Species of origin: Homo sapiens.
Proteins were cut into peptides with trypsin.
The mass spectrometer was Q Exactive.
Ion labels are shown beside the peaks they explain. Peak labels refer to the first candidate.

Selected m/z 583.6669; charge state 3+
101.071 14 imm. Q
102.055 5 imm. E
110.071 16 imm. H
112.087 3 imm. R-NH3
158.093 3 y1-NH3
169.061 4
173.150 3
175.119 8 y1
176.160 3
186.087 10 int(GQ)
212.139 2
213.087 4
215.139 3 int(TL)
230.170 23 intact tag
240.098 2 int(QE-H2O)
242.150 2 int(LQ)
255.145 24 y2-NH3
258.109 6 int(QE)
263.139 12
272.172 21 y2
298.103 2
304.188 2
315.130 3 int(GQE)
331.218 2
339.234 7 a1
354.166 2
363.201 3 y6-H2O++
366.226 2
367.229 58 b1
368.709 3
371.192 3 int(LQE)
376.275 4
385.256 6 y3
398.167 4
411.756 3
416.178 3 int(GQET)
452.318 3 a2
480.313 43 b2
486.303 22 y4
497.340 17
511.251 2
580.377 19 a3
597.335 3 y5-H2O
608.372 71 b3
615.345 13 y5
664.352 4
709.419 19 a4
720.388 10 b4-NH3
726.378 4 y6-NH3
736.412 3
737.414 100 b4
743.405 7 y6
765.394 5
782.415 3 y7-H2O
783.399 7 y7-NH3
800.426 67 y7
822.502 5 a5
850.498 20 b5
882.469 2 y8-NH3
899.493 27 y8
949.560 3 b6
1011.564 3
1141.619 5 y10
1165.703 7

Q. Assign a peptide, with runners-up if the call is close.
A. {"[+229.1629]-HLQELVGQETLPR": "99%"}

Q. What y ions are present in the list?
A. y1, y2, y3, y4, y5, y6, y7, y8 and y10.

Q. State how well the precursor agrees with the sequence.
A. Error in ppm: +0.3 (calculated m/z 583.6667).

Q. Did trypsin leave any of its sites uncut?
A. The peptide contains none.